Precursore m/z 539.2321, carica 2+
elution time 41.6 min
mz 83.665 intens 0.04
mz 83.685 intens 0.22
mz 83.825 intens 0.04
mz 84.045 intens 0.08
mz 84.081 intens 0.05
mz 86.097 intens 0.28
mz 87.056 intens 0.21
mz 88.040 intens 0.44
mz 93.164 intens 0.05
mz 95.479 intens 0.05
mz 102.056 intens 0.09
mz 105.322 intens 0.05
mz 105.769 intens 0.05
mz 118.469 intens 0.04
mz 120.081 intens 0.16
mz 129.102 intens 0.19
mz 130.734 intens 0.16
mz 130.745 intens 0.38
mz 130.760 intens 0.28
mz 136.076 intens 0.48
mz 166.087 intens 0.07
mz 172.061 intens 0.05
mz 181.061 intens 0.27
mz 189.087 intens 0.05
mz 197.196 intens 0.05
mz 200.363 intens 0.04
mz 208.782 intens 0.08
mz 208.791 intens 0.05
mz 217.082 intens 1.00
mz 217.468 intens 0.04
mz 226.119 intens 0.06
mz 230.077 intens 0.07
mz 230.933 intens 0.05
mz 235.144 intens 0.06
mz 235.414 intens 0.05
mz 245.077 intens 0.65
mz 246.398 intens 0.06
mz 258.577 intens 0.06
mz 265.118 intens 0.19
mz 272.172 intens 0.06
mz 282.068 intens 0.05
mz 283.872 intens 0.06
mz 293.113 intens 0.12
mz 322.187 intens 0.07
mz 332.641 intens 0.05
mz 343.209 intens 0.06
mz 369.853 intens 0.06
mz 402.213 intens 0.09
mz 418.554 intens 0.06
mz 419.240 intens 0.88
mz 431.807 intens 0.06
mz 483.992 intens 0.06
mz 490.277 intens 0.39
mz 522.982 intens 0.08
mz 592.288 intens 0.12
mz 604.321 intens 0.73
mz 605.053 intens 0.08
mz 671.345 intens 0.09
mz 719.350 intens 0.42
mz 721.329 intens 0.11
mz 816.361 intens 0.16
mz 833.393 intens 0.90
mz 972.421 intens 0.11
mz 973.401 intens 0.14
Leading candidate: DENDNAPRF
P(correct): 0.99
Competing matches: none
Modifications: none; Molecular formula: C44H64N14O18; Calculated mass: 1076.4523 Da; Precursor mass error: -2.5 ppm; Intensity explained: 57%; Bonds covered: 7 of 8; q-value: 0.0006; Precursor neutral mass: 1076.450 Da; Order not shown by the fragments: D1-E2
Peak identities:
84.045: immonium E-H2O
87.056: immonium N
88.040: a1
102.056: immonium E
120.081: immonium F
166.087: y1
217.082: a2
230.077: int. ND
245.077: b2
322.187: y2
402.213: y3-NH3
419.240: y3
490.277: y4
604.321: y5
719.350: y6
816.361: y7-NH3
833.393: y7

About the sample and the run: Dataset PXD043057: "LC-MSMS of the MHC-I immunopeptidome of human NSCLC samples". The sample analysed here came from Homo sapiens. Recorded for this sample: material: lung tumor tissue; clinical group: non-small cell lung carcinoma; extract: MHC class I immunoprecipitation (W6/32), eluted peptides. Keep in mind that nobody digested this sample with a protease before measuring it. Instrument of acquisition: orbitrap.